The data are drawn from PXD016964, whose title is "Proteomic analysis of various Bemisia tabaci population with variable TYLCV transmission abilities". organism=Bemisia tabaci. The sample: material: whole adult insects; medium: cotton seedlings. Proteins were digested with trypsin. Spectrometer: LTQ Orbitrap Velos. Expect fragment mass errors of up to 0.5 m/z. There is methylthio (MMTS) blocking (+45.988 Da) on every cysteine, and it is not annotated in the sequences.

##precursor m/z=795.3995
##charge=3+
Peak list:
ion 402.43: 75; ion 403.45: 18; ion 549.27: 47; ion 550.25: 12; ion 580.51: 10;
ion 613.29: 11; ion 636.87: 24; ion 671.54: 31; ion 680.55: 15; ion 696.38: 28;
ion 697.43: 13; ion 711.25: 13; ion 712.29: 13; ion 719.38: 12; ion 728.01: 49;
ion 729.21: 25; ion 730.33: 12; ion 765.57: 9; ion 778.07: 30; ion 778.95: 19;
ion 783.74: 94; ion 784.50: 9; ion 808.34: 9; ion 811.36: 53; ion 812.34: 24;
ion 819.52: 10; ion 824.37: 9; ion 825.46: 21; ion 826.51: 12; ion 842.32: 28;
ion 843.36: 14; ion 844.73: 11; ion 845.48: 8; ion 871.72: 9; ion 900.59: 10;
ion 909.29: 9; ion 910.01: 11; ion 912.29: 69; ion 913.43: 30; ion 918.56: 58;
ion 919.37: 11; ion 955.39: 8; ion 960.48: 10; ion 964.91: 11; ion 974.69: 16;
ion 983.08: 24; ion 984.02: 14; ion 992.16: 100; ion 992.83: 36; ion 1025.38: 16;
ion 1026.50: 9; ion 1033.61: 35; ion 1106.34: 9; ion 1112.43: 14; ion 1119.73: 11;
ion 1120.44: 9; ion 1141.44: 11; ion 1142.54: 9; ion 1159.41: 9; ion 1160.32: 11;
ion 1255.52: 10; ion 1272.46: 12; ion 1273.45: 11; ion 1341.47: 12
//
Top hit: WNTNNVLSTELSLTDFFPGTK
Reliability: confident, 99%
Modified residues: none
Intensity explained: 60%
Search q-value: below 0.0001
Protein: Voltage-dependent anion-selective channel (BEMITA_LOCUS10829, A0A9P0G139)
Peak assignments: 402.43: y4, 403.45: y4 isotope, 549.27: y5, 550.25: y5 isotope, 580.51: b10²⁺, 613.29: y11²⁺ or b5-NH3, 636.87: b11²⁺, 671.54: b12-H2O²⁺, 680.55: b12²⁺, 696.38: y6, 697.43: y6 isotope, 711.25: b6-H2O, 728.01: b13-H2O²⁺ or y13²⁺, 811.36: y7, 812.34: y7 isotope, 824.37: b7-H2O, 842.32: b7, 843.36: b7 isotope, 912.29: y8, 913.43: y8 isotope, 918.56: b16²⁺, 983.08: b17-H2O²⁺ or y18-H2O²⁺, 992.16: y18²⁺ or b17²⁺, 1025.38: y9, 1026.50: y9 isotope, 1112.43: y10, 1119.73: b20²⁺, 1159.41: b10, 1272.46: b11, 1273.45: b11 isotope